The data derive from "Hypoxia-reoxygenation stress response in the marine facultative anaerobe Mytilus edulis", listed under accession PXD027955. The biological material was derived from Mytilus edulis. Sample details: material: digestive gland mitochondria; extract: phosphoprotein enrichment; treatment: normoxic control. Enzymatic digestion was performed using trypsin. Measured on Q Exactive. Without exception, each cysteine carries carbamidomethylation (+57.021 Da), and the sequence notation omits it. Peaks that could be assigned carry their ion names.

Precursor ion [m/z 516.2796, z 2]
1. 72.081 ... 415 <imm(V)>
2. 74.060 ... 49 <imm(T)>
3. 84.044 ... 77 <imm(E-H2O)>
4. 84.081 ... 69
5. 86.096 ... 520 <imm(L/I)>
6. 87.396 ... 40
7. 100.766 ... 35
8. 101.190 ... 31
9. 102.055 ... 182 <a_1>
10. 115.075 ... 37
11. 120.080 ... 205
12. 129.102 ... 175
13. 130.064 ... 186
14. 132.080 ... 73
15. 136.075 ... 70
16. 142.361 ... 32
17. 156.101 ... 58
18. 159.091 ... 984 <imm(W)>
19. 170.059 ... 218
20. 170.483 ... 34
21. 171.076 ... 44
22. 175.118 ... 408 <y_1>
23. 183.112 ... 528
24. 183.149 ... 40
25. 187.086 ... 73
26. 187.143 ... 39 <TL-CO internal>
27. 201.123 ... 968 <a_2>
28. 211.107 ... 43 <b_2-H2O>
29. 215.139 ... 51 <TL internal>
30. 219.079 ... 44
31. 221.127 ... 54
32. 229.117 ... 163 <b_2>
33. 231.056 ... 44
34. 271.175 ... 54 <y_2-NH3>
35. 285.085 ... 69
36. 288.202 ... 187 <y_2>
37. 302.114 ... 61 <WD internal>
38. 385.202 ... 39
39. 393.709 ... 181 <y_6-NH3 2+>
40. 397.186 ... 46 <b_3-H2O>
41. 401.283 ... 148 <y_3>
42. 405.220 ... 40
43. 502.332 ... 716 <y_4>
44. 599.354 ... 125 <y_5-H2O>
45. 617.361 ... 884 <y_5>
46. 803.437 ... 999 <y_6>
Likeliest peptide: EVWDTLLR, probability 0.99
Precursor mass error: -0.1 ppm | Matched intensity: 77% | Bond coverage: 6 of 7 | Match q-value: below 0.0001 | From protein: TROVE2 (MEDL_36844, A0A8S3SZ51) | Measured neutral mass: 1030.545 Da | Order not shown by the fragments: E1-V2